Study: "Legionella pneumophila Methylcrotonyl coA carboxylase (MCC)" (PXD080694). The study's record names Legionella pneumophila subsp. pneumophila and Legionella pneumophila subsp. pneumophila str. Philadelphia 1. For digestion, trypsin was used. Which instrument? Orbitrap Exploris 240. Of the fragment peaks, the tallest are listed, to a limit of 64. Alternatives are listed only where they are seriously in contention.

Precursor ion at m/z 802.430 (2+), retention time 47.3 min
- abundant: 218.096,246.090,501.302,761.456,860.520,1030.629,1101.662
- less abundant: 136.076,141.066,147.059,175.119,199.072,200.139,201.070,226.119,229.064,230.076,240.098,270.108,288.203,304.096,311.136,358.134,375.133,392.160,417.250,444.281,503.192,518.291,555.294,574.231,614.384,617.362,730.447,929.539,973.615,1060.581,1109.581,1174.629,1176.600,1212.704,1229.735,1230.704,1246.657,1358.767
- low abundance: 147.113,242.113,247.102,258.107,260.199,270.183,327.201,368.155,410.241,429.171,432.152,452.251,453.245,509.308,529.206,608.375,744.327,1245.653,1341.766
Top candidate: AC[Propionamide]EQAGIVFIGPSIK
Match probability: 75%
Other possibilities: none of these, 25%
Neutral mass: 1602.845 Da
Assignments: 147.113: y1, 260.199: y2, 444.281: y4, 501.302: y5, 614.384: y6, 761.456: y7, 860.520: y8, 973.615: y9, 1030.629: y10, 1101.662: y11, 1229.735: y12, 1358.767: y13, 246.090: b2, 375.133: b3, 503.192: b4, 574.231: b5, 744.327: b7, 1212.704: y12-NH3, 218.096: a2, 240.098: int(EQ-H2O), 242.113: int(GPS), 258.107: int(EQ), 270.183: int(GIV), 304.096: int(C[Propionamide]E), 417.250: int(GIVF), 432.152: int(C[Propionamide]EQ)